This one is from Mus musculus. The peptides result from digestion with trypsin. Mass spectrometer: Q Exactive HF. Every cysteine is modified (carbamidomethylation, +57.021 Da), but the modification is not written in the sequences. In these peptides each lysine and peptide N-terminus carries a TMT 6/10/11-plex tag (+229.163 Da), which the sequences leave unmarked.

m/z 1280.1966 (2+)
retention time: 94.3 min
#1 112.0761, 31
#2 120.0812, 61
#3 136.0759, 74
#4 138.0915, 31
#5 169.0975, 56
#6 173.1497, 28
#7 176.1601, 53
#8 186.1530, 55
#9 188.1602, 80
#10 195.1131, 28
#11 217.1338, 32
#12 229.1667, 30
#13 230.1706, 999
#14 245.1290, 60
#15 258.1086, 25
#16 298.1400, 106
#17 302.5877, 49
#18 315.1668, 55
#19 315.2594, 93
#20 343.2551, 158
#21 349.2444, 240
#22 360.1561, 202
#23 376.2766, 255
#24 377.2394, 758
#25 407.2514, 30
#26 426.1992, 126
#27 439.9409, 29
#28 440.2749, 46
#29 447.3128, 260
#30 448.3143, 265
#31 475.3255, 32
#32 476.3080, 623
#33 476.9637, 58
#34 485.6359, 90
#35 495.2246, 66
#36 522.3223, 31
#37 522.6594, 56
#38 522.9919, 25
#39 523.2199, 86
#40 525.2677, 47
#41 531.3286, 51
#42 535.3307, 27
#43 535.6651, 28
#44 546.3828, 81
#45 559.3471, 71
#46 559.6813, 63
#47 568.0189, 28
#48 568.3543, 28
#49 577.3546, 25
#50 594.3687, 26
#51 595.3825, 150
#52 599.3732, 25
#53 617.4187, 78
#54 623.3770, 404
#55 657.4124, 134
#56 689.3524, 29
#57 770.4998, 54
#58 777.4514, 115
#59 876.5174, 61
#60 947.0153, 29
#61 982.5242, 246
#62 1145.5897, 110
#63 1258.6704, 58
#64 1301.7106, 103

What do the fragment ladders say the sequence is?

With a charge of 2+, the precursor at m/z 1280.1966 amounts to 2558.379 Da as a neutral molecule.

y ladder as read from the C-terminus, with water plus a proton (19.018) as the base:
y1 376.2766: +357.2588 = K(+229.16)
y2 447.3128: +71.0362 = A
y3 546.3828: +99.0700 = V
y4 617.4187: +71.0359 = A
y5 777.4514: +160.0327 = C(+57.02)
y6 876.5174: +99.0660 = V
y 1301.7106: +425.1932 = residues left unassigned
Remaining mass between the last y ion and MH+: 1257.68 = residues left unassigned

For the b series, read from the N-terminus and start from a proton (1.007):
b1 377.2394: +376.2321 = F with the terminal +229.16
b2 476.3080: +99.0686 = V
b3 623.3770: +147.0690 = F
b 982.5242: +359.1472 = residues left unassigned
b 1145.5897: +163.0655 = Y
b 1258.6704: +113.0807 = L/I

Sequence with mass gaps: FVF[gap 359.1472]YL[gap 425.1932]VCAVAK. Mass does not tell L from I, so L stands for either.

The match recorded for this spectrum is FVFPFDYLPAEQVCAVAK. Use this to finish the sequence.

PFD weighs 359.148, for the gap of 359.1472.
PAEQ weighs 425.191, for the gap of 425.1932.
Total: 2558.365 Da calculated, 2558.379 Da from the precursor.

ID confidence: 99%
Peaks accounted for: 376.2766: y1+, 447.3128: y2+, 546.3828: y3+, 617.4187: y4+, 777.4514: y5+, 876.5174: y6+, 1301.7106: y10+, 377.2394: b1+, 476.3080: b2+, 623.3770: b3+, 982.5242: b6+, 1145.5897: b7+, 1258.6704: b8+, 349.2444: a1+, 448.3143: a2+, 595.3825: a3+, 169.0975: internal PA, 217.1338: internal FP-CO, 245.1290: internal FP, 258.1086: internal EQ, 298.1400: internal PAE, 360.1561: internal PFD, 426.1992: internal PAEQ, 523.2199: internal PFDY, 525.2677: internal PAEQV, 120.0812: Imm-F, 136.0759: Imm-Y, 230.1706: whole tag